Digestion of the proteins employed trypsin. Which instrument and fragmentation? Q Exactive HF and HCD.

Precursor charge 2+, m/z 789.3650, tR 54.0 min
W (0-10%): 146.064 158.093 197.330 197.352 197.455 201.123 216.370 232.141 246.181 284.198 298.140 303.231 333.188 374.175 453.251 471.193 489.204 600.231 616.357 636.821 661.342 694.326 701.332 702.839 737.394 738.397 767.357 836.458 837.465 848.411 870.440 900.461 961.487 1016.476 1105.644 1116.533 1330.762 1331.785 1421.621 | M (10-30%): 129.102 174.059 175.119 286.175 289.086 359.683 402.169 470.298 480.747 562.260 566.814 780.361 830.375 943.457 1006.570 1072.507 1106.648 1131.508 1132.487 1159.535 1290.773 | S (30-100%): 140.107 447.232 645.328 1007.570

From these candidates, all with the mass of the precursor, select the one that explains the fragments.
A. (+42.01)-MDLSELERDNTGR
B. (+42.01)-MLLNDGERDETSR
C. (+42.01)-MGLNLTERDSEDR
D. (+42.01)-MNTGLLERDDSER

Option A. The number of matched b and y ions is 15 for A, 3 for B, 5 for C and 4 for D.

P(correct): 99%
Peak identities: {"a1": 146.064, "y1-NH3": 158.093, "b1": 174.059, "y1": 175.119, "internal LS": 201.123, "y2": 232.141, "b2": 289.086, "y3": 333.188, "y6^2": 359.683, "a3": 374.175, "b3": 402.169, "y4": 447.232, "b4-H2O": 471.193, "y8^2": 480.747, "b4": 489.204, "y5": 562.260, "b5-H2O": 600.231, "y11-NH3^2": 636.821, "y11^2": 645.328, "y12-NH3^2": 694.326, "y6-NH3": 701.332, "y12^2": 702.839, "p-H2O^2": 780.361, "y7-NH3": 830.375, "y8-NH3": 943.457, "b8": 1016.476, "y9-NH3": 1072.507, "b9": 1131.508, "y10-NH3": 1159.535}